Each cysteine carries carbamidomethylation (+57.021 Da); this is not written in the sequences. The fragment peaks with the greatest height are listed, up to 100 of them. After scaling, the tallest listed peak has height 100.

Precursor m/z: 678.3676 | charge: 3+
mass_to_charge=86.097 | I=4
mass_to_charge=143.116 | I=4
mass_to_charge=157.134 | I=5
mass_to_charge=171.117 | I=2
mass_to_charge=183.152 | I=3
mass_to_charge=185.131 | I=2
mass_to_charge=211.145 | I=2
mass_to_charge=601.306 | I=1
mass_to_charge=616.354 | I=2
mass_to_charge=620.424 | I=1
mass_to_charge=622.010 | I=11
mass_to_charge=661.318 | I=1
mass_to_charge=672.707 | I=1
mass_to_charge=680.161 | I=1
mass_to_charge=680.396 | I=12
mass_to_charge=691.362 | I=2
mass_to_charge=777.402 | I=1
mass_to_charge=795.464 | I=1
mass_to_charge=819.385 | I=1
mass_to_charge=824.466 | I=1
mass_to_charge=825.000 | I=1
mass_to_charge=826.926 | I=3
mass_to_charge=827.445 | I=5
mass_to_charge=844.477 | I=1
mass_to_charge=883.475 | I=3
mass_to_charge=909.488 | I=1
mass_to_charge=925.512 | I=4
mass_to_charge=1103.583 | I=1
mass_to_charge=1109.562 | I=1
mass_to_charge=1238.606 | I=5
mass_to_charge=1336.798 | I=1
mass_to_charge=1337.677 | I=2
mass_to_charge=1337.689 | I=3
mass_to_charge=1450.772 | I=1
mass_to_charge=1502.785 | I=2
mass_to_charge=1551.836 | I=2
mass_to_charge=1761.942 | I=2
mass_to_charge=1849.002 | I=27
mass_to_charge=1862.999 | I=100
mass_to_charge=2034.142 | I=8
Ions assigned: 909.49 = y8, 1109.56 = y10, 1238.61 = y11, 1337.68 = y12, 1450.77 = y13, 826.93 = y15++, 883.48 = y16++, 1863.00 = y17, 171.12 = b2, 827.45 = b15-H2O++, 143.12 = a2, 672.71 = precursor-NH3+++, 183.15 = internal-PL-CO, 211.15 = internal-PL, 86.10 = immonium L/I
Possible sequences:
1. AVPLTTLVEEADRYLGSAK [fairly high]
Chemical formula: C90H149N23O30
Error: -1.5 ppm

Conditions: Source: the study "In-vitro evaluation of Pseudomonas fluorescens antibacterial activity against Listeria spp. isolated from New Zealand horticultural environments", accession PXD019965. Sampled organism(s): Pseudomonas fluorescens. Recorded for this sample: material: cells; medium: BHI broth; time: 24 h growth; extract: whole-cell lysate, tryptic digest. The protease used was trypsin. The mass spectrometer was TripleTOF 6600.